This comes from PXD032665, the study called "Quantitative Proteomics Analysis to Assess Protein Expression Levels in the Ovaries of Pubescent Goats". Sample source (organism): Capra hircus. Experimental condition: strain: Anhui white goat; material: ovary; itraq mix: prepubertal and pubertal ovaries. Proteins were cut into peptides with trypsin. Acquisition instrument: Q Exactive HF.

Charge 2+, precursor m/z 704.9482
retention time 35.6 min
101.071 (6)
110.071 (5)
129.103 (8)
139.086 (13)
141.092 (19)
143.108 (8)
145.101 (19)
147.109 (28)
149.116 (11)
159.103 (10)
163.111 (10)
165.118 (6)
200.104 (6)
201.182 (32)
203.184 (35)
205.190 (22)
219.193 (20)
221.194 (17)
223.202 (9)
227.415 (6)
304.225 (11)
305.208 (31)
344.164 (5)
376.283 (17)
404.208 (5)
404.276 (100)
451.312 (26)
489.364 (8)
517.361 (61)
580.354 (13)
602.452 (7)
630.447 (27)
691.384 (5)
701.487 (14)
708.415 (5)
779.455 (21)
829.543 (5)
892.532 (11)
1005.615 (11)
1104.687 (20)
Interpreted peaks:
m/z 451.312: y1 +K(itraq8)
m/z 580.354: y2 +E
m/z 708.415: y3 +Q
m/z 779.455: y4 +A
m/z 892.532: y5 +I
m/z 1005.615: y6 +L
m/z 404.276: b1 +(itraq8)-V
m/z 517.361: b2 +L
m/z 630.447: b3 +I
m/z 701.487: b4 +A
m/z 829.543: b5 +Q
m/z 691.384: y3-NH3
m/z 376.283: a1
m/z 489.364: a2
m/z 602.452: a3
m/z 101.071: imm(Q)
m/z 305.208: cleaved tag
Peptide: (itraq8)-VLIAQEK(itraq8)
Match confidence: 99%
Mass error: -6.5 ppm
Share of listed intensity explained: 53%
Bond coverage: 6 of 6
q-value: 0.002
Source protein: DNA-directed RNA polymerase subunit beta (POLR2B, A0A8C2P896)
Protein positions: 242-248
Species: Capra hircus
Stretches of unproven order: none